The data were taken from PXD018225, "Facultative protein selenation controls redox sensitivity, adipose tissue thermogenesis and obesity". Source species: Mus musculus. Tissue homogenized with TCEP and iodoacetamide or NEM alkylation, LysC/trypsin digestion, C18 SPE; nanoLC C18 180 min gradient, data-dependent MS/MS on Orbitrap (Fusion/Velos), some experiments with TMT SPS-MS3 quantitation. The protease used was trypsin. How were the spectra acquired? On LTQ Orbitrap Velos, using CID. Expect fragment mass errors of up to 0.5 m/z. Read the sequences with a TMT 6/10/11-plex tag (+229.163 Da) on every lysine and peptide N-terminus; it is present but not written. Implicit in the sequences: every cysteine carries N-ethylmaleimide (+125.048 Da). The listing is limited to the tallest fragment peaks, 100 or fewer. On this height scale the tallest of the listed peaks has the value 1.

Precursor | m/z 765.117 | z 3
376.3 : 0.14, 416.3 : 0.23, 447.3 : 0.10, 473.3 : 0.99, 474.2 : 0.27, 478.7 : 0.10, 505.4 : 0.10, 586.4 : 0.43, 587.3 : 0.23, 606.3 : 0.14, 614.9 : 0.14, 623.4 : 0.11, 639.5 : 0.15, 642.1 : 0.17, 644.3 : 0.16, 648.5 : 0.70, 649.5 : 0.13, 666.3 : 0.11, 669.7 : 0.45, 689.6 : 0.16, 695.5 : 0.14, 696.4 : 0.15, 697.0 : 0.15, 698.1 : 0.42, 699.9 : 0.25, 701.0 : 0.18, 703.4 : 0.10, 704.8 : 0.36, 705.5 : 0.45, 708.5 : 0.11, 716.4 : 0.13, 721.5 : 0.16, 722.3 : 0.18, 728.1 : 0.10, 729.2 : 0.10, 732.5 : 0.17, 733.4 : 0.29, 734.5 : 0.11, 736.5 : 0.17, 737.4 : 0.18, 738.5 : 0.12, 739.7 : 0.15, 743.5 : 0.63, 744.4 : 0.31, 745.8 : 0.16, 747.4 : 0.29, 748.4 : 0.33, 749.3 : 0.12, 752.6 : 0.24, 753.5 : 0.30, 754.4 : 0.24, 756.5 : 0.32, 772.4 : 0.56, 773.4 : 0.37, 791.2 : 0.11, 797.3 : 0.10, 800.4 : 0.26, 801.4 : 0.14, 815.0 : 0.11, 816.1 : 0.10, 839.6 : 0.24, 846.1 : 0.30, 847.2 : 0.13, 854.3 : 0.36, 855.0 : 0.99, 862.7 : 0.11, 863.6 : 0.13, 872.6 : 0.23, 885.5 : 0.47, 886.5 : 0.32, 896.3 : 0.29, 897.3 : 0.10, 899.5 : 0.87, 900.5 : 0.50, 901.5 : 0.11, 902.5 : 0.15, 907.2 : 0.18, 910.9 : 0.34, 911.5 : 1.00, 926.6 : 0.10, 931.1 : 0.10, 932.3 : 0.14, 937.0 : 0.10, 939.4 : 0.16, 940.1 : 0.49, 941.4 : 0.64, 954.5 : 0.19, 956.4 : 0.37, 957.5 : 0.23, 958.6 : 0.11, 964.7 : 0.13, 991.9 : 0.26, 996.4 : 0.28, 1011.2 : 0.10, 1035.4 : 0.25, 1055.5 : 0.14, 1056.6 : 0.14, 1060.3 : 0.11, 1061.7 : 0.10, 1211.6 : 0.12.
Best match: VDSLVGVGPANGLLWIGLQR
Conf.: 99%
Other possibilities: none in contention
Modifications: only the fixed ones
Chemical formula: C102[13C]4H174N27[15N]O28
Intensity explained: 43%
Bond coverage: 11 of 19
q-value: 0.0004
Protein's organism: Mus musculus
Precursor neutral mass: 2292.329 Da
Residues whose order the peaks leave open: V1-L4, P9-G12, G17-Q19
Annotation: 416.3: y3+ or a2+, 473.3: y4+, 474.2: y4+ iso1, 586.4: y5+, 644.3: b4+, 648.5: b12++, 669.7: y12++, 698.1: y13++, 704.8: b13++, 743.5: b5+, 744.4: b5+ iso1, 747.4: y14++, 772.4: y6+, 773.4: y6+ iso1, 800.4: b6+, 801.4: b6+ iso1, 854.3: b15++, 885.5: y7+, 886.5: y7+ iso1, 899.5: b7+, 900.5: b7+ iso1, 911.5: b16++, 956.4: b8+, 957.5: b8+ iso1, 1060.3: b19++